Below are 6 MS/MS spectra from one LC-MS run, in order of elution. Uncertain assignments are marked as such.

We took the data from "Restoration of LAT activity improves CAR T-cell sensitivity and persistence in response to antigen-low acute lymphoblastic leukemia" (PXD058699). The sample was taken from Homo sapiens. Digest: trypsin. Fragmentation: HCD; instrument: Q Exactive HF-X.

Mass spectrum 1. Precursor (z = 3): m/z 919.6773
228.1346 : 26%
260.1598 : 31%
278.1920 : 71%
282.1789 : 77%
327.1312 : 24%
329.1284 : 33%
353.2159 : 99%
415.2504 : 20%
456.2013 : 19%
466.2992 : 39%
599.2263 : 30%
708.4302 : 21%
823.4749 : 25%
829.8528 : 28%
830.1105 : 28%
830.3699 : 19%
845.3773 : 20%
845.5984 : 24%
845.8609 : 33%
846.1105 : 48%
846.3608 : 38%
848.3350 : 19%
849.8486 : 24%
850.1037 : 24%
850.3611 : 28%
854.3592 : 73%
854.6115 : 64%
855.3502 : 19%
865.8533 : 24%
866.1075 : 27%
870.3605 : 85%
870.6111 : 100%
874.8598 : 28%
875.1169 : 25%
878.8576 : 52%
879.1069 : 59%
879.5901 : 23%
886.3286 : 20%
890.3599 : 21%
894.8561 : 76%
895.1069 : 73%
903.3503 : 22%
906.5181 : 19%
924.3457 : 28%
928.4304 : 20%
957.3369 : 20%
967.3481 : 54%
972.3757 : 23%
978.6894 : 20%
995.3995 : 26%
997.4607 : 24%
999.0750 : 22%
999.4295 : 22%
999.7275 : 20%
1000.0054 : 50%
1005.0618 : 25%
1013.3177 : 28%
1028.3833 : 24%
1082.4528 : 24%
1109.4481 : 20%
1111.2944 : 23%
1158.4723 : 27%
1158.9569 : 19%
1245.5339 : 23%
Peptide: INPDNYGMDLNSDDS(ph)T(ph)DDEAHPR(+6) 0.20; else INPDNYGMDLNS(ph)DDS(ph)TDDEAHPR(+6) 0.15; else INPDNYGMDLNS(ph)DDST(ph)DDEAHPR(+6) 0.15
Same sequence; the site is what is uncertain.
Fragment annotation for the leading candidate:
228.1346 : 26% (b2)
260.1598 : 31% (unknown)
278.1920 : 71% (y2)
282.1789 : 77% (unknown)
327.1312 : 24% (unknown)
329.1284 : 33% (unknown)
353.2159 : 99% (unknown)
415.2504 : 20% (y3)
456.2013 : 19% (unknown)
466.2992 : 39% (unknown)
599.2263 : 30% (unknown)
708.4302 : 21% (unknown)
823.4749 : 25% (unknown)
829.8528 : 28% (unknown)
830.1105 : 28% (unknown)
830.3699 : 19% (unknown)
845.3773 : 20% (y7)
845.5984 : 24% (unknown)
845.8609 : 33% (unknown)
846.1105 : 48% (unknown)
846.3608 : 38% (unknown)
848.3350 : 19% (unknown)
849.8486 : 24% (unknown)
850.1037 : 24% (unknown)
850.3611 : 28% (unknown)
854.3592 : 73% (unknown)
854.6115 : 64% (unknown)
855.3502 : 19% (unknown)
865.8533 : 24% (unknown)
866.1075 : 27% (unknown)
870.3605 : 85% (unknown)
870.6111 : 100% (unknown)
874.8598 : 28% (unknown)
875.1169 : 25% (unknown)
878.8576 : 52% (unknown)
879.1069 : 59% (unknown)
879.5901 : 23% (unknown)
886.3286 : 20% (unknown)
890.3599 : 21% (unknown)
894.8561 : 76% (unknown)
895.1069 : 73% (unknown)
903.3503 : 22% (unknown)
906.5181 : 19% (unknown)
924.3457 : 28% (unknown)
928.4304 : 20% (y8-98)
957.3369 : 20% (unknown)
967.3481 : 54% (unknown)
972.3757 : 23% (unknown)
978.6894 : 20% (unknown)
995.3995 : 26% (unknown)
997.4607 : 24% (unknown)
999.0750 : 22% (unknown)
999.4295 : 22% (unknown)
999.7275 : 20% (unknown)
1000.0054 : 50% (unknown)
1005.0618 : 25% (unknown)
1013.3177 : 28% (unknown)
1028.3833 : 24% (unknown)
1082.4528 : 24% (unknown)
1109.4481 : 20% (unknown)
1111.2944 : 23% (unknown)
1158.4723 : 27% (unknown)
1158.9569 : 19% (unknown)
1245.5339 : 23% (unknown)

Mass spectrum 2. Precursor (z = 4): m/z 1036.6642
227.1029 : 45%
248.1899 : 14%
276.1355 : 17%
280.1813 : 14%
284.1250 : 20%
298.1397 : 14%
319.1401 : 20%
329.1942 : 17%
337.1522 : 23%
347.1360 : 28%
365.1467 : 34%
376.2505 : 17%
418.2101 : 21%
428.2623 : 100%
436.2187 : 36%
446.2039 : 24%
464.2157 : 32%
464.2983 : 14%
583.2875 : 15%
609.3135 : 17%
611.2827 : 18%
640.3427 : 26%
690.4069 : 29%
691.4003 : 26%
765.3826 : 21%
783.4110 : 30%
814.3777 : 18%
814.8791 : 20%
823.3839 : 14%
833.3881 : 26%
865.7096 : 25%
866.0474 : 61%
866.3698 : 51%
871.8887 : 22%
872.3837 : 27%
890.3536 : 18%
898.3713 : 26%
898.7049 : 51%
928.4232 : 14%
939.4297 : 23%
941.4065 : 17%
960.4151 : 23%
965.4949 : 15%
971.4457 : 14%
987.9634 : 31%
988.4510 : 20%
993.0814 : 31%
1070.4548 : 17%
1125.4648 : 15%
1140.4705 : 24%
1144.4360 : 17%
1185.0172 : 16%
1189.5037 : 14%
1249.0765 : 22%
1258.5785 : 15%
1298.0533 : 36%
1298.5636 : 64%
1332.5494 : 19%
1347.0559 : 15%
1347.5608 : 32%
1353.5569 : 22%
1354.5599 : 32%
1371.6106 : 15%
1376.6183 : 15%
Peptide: GGSYVFQSDEGPEPEAEES(ph)DLDS(ph)GSVHS(ph)ASGRPDGPVR 0.25; else GGSYVFQSDEGPEPEAEES(ph)DLDS(ph)GSVHSAS(ph)GRPDGPVR 0.20; else GGSYVFQSDEGPEPEAEES(ph)DLDSGS(ph)VHS(ph)ASGRPDGPVR 0.15; else GGSYVFQSDEGPEPEAEES(ph)DLDSGS(ph)VHSAS(ph)GRPDGPVR 0.10
Same sequence; the site is what is uncertain.
Fragment annotation for the leading candidate:
227.1029 : 45% (unknown)
248.1899 : 14% (unknown)
276.1355 : 17% (unknown)
280.1813 : 14% (unknown)
284.1250 : 20% (internal EGP)
298.1397 : 14% (internal PEA)
319.1401 : 20% (unknown)
329.1942 : 17% (unknown)
337.1522 : 23% (a4)
347.1360 : 28% (b4-18)
365.1467 : 34% (b4)
376.2505 : 17% (unknown)
418.2101 : 21% (unknown)
428.2623 : 100% (y4)
436.2187 : 36% (a5)
446.2039 : 24% (b5-18)
464.2157 : 32% (b5)
464.2983 : 14% (unknown)
583.2875 : 15% (a6)
609.3135 : 17% (y12-98^2+)
611.2827 : 18% (b6)
640.3427 : 26% (y6)
690.4069 : 29% (unknown)
691.4003 : 26% (unknown)
765.3826 : 21% (unknown)
783.4110 : 30% (unknown)
814.3777 : 18% (y16-98^2+)
814.8791 : 20% (y16-98^2+ isotope)
823.3839 : 14% (unknown)
833.3881 : 26% (unknown)
865.7096 : 25% (unknown)
866.0474 : 61% (unknown)
866.3698 : 51% (unknown)
871.8887 : 22% (y17-98^2+)
872.3837 : 27% (y17-98^2+ isotope)
890.3536 : 18% (unknown)
898.3713 : 26% (unknown)
898.7049 : 51% (unknown)
928.4232 : 14% (y18-98^2+)
939.4297 : 23% (unknown)
941.4065 : 17% (b9)
960.4151 : 23% (unknown)
965.4949 : 15% (unknown)
971.4457 : 14% (unknown)
987.9634 : 31% (unknown)
988.4510 : 20% (unknown)
993.0814 : 31% (unknown)
1070.4548 : 17% (b10)
1125.4648 : 15% (unknown)
1140.4705 : 24% (unknown)
1144.4360 : 17% (unknown)
1185.0172 : 16% (unknown)
1189.5037 : 14% (unknown)
1249.0765 : 22% (unknown)
1258.5785 : 15% (unknown)
1298.0533 : 36% (unknown)
1298.5636 : 64% (y12-17)
1332.5494 : 19% (unknown)
1347.0559 : 15% (y25-98^2+)
1347.5608 : 32% (y25-98^2+ isotope)
1353.5569 : 22% (b13)
1354.5599 : 32% (b13 isotope)
1371.6106 : 15% (unknown)
1376.6183 : 15% (unknown)

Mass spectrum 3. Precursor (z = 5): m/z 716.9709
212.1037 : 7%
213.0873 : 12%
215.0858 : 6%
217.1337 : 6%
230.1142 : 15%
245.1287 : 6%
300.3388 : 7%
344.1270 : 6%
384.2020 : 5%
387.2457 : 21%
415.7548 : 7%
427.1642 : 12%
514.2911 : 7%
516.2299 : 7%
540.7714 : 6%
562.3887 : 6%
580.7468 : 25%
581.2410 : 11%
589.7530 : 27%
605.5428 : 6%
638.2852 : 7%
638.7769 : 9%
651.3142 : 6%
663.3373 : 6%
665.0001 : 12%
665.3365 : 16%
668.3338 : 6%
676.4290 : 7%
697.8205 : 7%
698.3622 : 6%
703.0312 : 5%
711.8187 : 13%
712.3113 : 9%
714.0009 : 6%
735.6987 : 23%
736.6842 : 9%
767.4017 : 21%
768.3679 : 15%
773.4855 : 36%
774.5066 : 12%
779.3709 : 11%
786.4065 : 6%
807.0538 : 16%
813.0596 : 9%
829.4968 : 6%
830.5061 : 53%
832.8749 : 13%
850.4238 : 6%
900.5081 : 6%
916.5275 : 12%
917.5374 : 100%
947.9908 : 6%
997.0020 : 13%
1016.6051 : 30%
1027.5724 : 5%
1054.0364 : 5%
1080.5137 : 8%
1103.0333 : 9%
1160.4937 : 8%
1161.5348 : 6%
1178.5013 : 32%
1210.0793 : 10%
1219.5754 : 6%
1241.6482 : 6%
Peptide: VPVHQHS(ph)PSEPFLEK(+4)PVPDMTQVSGPNAQLVK(+4) 0.98
Fragment annotation:
212.1037 : 7% (internal PN)
213.0873 : 12% (internal PD)
215.0858 : 6% (unknown)
217.1337 : 6% (b4^2+)
230.1142 : 15% (internal TQ)
245.1287 : 6% (internal PF)
300.3388 : 7% (unknown)
344.1270 : 6% (internal PDM)
384.2020 : 5% (b7-98^2+)
387.2457 : 21% (y7^2+)
415.7548 : 7% (y8^2+)
427.1642 : 12% (unknown)
514.2911 : 7% (unknown)
516.2299 : 7% (b9-18^2+)
540.7714 : 6% (b10-98^2+)
562.3887 : 6% (y5)
580.7468 : 25% (b10-18^2+)
581.2410 : 11% (b10-17^2+)
589.7530 : 27% (b10^2+)
605.5428 : 6% (unknown)
638.2852 : 7% (b11^2+)
638.7769 : 9% (unknown)
651.3142 : 6% (unknown)
663.3373 : 6% (unknown)
665.0001 : 12% (b17^3+)
665.3365 : 16% (b17^3+ isotope)
668.3338 : 6% (unknown)
676.4290 : 7% (y6)
697.8205 : 7% (unknown)
698.3622 : 6% (b6)
703.0312 : 5% (unknown)
711.8187 : 13% (b12^2+)
712.3113 : 9% (unknown)
714.0009 : 6% (unknown)
735.6987 : 23% (b19^3+)
736.6842 : 9% (unknown)
767.4017 : 21% (b7-98)
768.3679 : 15% (b13^2+)
773.4855 : 36% (y7)
774.5066 : 12% (unknown)
779.3709 : 11% (b20^3+)
786.4065 : 6% (y15-17^2+)
807.0538 : 16% (unknown)
813.0596 : 9% (b21^3+)
829.4968 : 6% (unknown)
830.5061 : 53% (y8)
832.8749 : 13% (b14^2+)
850.4238 : 6% (unknown)
900.5081 : 6% (y9-17)
916.5275 : 12% (unknown)
917.5374 : 100% (y9)
947.9908 : 6% (unknown)
997.0020 : 13% (b17^2+)
1016.6051 : 30% (y10)
1027.5724 : 5% (unknown)
1054.0364 : 5% (b19-98^2+)
1080.5137 : 8% (b10-98)
1103.0333 : 9% (b19^2+)
1160.4937 : 8% (b10-18)
1161.5348 : 6% (unknown)
1178.5013 : 32% (b10)
1210.0793 : 10% (b21-18^2+)
1219.5754 : 6% (unknown)
1241.6482 : 6% (unknown)

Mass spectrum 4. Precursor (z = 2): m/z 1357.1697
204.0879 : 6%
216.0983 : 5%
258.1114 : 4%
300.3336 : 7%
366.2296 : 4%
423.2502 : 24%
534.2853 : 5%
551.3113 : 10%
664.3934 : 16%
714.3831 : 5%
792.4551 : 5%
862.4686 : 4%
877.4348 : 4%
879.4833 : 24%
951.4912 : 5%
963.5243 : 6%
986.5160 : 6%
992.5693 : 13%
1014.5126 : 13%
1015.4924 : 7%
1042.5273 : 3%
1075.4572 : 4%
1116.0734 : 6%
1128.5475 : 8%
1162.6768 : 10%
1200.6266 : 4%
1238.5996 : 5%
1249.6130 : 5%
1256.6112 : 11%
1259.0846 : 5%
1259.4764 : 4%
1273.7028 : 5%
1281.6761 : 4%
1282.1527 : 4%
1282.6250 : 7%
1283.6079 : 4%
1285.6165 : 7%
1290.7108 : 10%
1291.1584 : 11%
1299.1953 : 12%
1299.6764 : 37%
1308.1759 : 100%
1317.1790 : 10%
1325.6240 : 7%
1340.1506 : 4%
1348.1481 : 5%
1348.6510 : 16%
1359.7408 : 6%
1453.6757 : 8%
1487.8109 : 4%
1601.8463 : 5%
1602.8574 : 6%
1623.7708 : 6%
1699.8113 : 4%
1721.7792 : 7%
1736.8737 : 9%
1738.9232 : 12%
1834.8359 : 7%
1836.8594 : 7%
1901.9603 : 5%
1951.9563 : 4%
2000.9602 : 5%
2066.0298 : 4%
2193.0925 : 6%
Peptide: SQGLSQLYHNQS(ph)QGLLSQLQGQSK(+4) 0.99
Fragment annotation:
204.0879 : 6% (unknown)
216.0983 : 5% (b2)
258.1114 : 4% (unknown)
300.3336 : 7% (unknown)
366.2296 : 4% (y3)
423.2502 : 24% (y4)
534.2853 : 5% (y5-17)
551.3113 : 10% (y5)
664.3934 : 16% (y6)
714.3831 : 5% (b7)
792.4551 : 5% (y7)
862.4686 : 4% (y8-17)
877.4348 : 4% (b8)
879.4833 : 24% (y8)
951.4912 : 5% (y17-98^2+)
963.5243 : 6% (unknown)
986.5160 : 6% (unknown)
992.5693 : 13% (y9)
1014.5126 : 13% (b9)
1015.4924 : 7% (unknown)
1042.5273 : 3% (unknown)
1075.4572 : 4% (unknown)
1116.0734 : 6% (unknown)
1128.5475 : 8% (b10)
1162.6768 : 10% (y11)
1200.6266 : 4% (y22-98^2+)
1238.5996 : 5% (b22^2+)
1249.6130 : 5% (y22^2+)
1256.6112 : 11% (b11)
1259.0846 : 5% (unknown)
1259.4764 : 4% (unknown)
1273.7028 : 5% (y12-17)
1281.6761 : 4% (unknown)
1282.1527 : 4% (unknown)
1282.6250 : 7% (unknown)
1283.6079 : 4% (unknown)
1285.6165 : 7% (unknown)
1290.7108 : 10% (y12)
1291.1584 : 11% (unknown)
1299.1953 : 12% (unknown)
1299.6764 : 37% (unknown)
1308.1759 : 100% (p-98^2+)
1317.1790 : 10% (unknown)
1325.6240 : 7% (b12-98)
1340.1506 : 4% (unknown)
1348.1481 : 5% (p-18^2+)
1348.6510 : 16% (p-17^2+)
1359.7408 : 6% (y13-98)
1453.6757 : 8% (b13-98)
1487.8109 : 4% (y14-98)
1601.8463 : 5% (y15-98)
1602.8574 : 6% (y15-98 isotope)
1623.7708 : 6% (b15-98)
1699.8113 : 4% (y15)
1721.7792 : 7% (b15)
1736.8737 : 9% (b16-98)
1738.9232 : 12% (y16-98)
1834.8359 : 7% (b16)
1836.8594 : 7% (y16)
1901.9603 : 5% (y17-98)
1951.9563 : 4% (b18-98)
2000.9602 : 5% (unknown)
2066.0298 : 4% (unknown)
2193.0925 : 6% (b20-98)

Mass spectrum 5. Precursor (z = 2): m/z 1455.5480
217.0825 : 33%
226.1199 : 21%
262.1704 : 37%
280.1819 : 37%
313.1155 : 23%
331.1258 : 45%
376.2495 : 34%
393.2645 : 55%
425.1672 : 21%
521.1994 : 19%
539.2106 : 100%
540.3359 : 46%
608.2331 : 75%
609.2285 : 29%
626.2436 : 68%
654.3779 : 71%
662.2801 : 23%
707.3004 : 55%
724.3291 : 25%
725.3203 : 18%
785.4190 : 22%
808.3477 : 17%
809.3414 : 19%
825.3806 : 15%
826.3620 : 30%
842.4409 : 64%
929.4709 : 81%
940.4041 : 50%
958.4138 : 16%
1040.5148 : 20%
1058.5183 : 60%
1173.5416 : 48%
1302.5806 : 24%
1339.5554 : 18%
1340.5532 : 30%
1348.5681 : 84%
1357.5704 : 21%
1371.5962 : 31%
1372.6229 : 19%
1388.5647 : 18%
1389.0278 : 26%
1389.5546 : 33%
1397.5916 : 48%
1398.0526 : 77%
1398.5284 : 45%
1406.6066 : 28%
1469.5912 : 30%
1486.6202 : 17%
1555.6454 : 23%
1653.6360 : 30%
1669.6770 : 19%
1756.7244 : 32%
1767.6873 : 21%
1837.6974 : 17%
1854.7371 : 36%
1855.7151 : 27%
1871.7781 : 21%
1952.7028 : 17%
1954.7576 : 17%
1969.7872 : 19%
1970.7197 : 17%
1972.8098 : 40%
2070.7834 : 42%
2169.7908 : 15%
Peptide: QPSENSVTDSNS(ph)DS(ph)EDESGMNFLEK(+4) 0.80; else QPSENSVTDS(ph)NSDS(ph)EDESGMNFLEK(+4) 0.15
Same sequence; the site is what is uncertain.
Fragment annotation for the leading candidate:
217.0825 : 33% (internal SE)
226.1199 : 21% (b2)
262.1704 : 37% (y2-18)
280.1819 : 37% (y2)
313.1155 : 23% (internal SEN-18)
331.1258 : 45% (internal SEN)
376.2495 : 34% (unknown)
393.2645 : 55% (y3)
425.1672 : 21% (b4-17)
521.1994 : 19% (unknown)
539.2106 : 100% (b5-17)
540.3359 : 46% (y4)
608.2331 : 75% (unknown)
609.2285 : 29% (unknown)
626.2436 : 68% (b6-17)
654.3779 : 71% (y5)
662.2801 : 23% (unknown)
707.3004 : 55% (unknown)
724.3291 : 25% (b7-18)
725.3203 : 18% (b7-17)
785.4190 : 22% (y6)
808.3477 : 17% (unknown)
809.3414 : 19% (unknown)
825.3806 : 15% (b8-18)
826.3620 : 30% (b8-17)
842.4409 : 64% (y7)
929.4709 : 81% (y8)
940.4041 : 50% (b9-18)
958.4138 : 16% (b9)
1040.5148 : 20% (y9-18)
1058.5183 : 60% (y9)
1173.5416 : 48% (y10)
1302.5806 : 24% (y11)
1339.5554 : 18% (unknown)
1340.5532 : 30% (unknown)
1348.5681 : 84% (unknown)
1357.5704 : 21% (unknown)
1371.5962 : 31% (y12-98)
1372.6229 : 19% (unknown)
1388.5647 : 18% (unknown)
1389.0278 : 26% (unknown)
1389.5546 : 33% (unknown)
1397.5916 : 48% (unknown)
1398.0526 : 77% (unknown)
1398.5284 : 45% (unknown)
1406.6066 : 28% (unknown)
1469.5912 : 30% (y12)
1486.6202 : 17% (y13-98)
1555.6454 : 23% (unknown)
1653.6360 : 30% (y14-98)
1669.6770 : 19% (unknown)
1756.7244 : 32% (unknown)
1767.6873 : 21% (y15-98)
1837.6974 : 17% (unknown)
1854.7371 : 36% (unknown)
1855.7151 : 27% (unknown)
1871.7781 : 21% (unknown)
1952.7028 : 17% (y16)
1954.7576 : 17% (unknown)
1969.7872 : 19% (unknown)
1970.7197 : 17% (unknown)
1972.8098 : 40% (unknown)
2070.7834 : 42% (y18-98)
2169.7908 : 15% (unknown)

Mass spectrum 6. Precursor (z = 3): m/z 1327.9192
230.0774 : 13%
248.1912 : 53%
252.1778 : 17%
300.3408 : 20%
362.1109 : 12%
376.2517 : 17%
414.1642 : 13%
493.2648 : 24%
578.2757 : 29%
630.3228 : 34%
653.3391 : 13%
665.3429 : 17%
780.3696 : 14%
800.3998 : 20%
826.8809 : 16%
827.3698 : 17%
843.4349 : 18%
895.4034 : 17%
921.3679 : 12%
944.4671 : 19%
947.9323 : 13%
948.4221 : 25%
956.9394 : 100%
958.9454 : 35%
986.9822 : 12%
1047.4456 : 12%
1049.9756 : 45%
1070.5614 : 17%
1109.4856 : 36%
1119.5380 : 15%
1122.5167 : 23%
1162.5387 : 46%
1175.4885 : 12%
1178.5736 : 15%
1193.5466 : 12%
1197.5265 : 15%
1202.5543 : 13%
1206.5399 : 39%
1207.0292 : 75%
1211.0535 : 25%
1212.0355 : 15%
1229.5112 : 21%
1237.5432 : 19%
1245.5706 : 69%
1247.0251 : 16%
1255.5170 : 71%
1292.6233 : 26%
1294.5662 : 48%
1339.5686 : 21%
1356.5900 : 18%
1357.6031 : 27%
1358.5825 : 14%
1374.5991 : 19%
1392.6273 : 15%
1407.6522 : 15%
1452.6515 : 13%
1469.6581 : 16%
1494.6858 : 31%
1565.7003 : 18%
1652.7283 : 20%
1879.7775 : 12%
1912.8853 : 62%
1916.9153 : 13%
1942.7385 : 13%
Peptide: DNTTGSNSSLNTSLPS(ph)PGAWPYSASDNSFTNVHSTSAK via the M+2 peak 0.90
Fragment annotation:
230.0774 : 13% (b2)
248.1912 : 53% (unknown)
252.1778 : 17% (unknown)
300.3408 : 20% (unknown)
362.1109 : 12% (internal PS(ph)P)
376.2517 : 17% (unknown)
414.1642 : 13% (b4-18)
493.2648 : 24% (y5)
578.2757 : 29% (unknown)
630.3228 : 34% (y6)
653.3391 : 13% (unknown)
665.3429 : 17% (unknown)
780.3696 : 14% (unknown)
800.3998 : 20% (unknown)
826.8809 : 16% (y16^2+)
827.3698 : 17% (unknown)
843.4349 : 18% (y8)
895.4034 : 17% (unknown)
921.3679 : 12% (unknown)
944.4671 : 19% (y9)
947.9323 : 13% (y18-18^2+)
948.4221 : 25% (y18-17^2+)
956.9394 : 100% (y18^2+)
958.9454 : 35% (unknown)
986.9822 : 12% (unknown)
1047.4456 : 12% (unknown)
1049.9756 : 45% (y19^2+)
1070.5614 : 17% (unknown)
1109.4856 : 36% (unknown)
1119.5380 : 15% (unknown)
1122.5167 : 23% (unknown)
1162.5387 : 46% (y22^2+)
1175.4885 : 12% (b12-17)
1178.5736 : 15% (y11)
1193.5466 : 12% (unknown)
1197.5265 : 15% (unknown)
1202.5543 : 13% (unknown)
1206.5399 : 39% (unknown)
1207.0292 : 75% (unknown)
1211.0535 : 25% (unknown)
1212.0355 : 15% (unknown)
1229.5112 : 21% (unknown)
1237.5432 : 19% (unknown)
1245.5706 : 69% (y24-98^2+)
1247.0251 : 16% (unknown)
1255.5170 : 71% (unknown)
1292.6233 : 26% (y12)
1294.5662 : 48% (y24^2+)
1339.5686 : 21% (unknown)
1356.5900 : 18% (unknown)
1357.6031 : 27% (unknown)
1358.5825 : 14% (unknown)
1374.5991 : 19% (b14-18)
1392.6273 : 15% (b14)
1407.6522 : 15% (y13)
1452.6515 : 13% (unknown)
1469.6581 : 16% (unknown)
1494.6858 : 31% (y14)
1565.7003 : 18% (y15)
1652.7283 : 20% (y16)
1879.7775 : 12% (unknown)
1912.8853 : 62% (y18)
1916.9153 : 13% (unknown)
1942.7385 : 13% (unknown)